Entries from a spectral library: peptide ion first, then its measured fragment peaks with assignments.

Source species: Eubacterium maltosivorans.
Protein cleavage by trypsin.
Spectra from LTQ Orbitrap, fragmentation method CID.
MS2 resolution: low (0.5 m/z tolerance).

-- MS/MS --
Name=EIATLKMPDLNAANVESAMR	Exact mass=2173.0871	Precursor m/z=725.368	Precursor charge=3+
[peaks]
306.4 255
464.4 273
593.3 999 <y5>
637.2 161
638.1 275
640.6 913 <b12-H2O(2+)>
649.5 357 <b12(2+)>
652.6 254
676.0 304 <b13-H2O(2+)>
692.5 209 <y6>
694.3 165 <y13(2+)>
705.7 241
707.6 387
712.9 234
713.5 440
714.4 460
715.6 222
742.2 174 <b14(2+)>
752.8 476
753.5 172
773.7 194
782.4 644
783.1 198
791.3 240 <b15(2+)>
792.3 205
806.4 654 <y7>
808.4 342
823.8 386 <y15(2+)>
856.0 221 <b16(2+)>
877.5 375 <y8>
882.1 469
899.6 187 <b17(2+)>
926.2 245 <b18-H2O(2+)>
931.2 279 <y17(2+)>
955.7 468
956.7 564
967.0 373
992.1 161
1000.8 292 <b19(2+)>
1015.1 172
Assignment confidence: secure, 99%

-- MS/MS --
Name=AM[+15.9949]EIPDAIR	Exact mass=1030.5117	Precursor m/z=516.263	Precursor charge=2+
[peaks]
186.1 65
214.1 150
219.0 76 <b2>
316.0 68
327.2 111
348.1 192 <b3>
359.3 48 <y3>
391.2 73
422.1 59
428.4 55
429.2 157
433.1 158
441.1 65
452.5 42
461.2 619 <b4>
462.0 42 <b4 13C>
471.9 143 <y8-H2O(2+)>
484.4 95
490.6 52
496.9 43
498.1 281
499.3 145
506.1 53
507.1 366 <parent-H2O(2+)>
507.9 50
542.3 116
571.4 999 <y5>
572.4 151 <y5 13C>
602.5 77
603.4 191
607.0 62
625.4 53
684.5 193 <y6>
703.7 81
813.4 287 <y7>
814.4 103 <y7 13C>
816.1 132
816.9 106
817.6 355
818.3 49
Assignment confidence: secure, 99%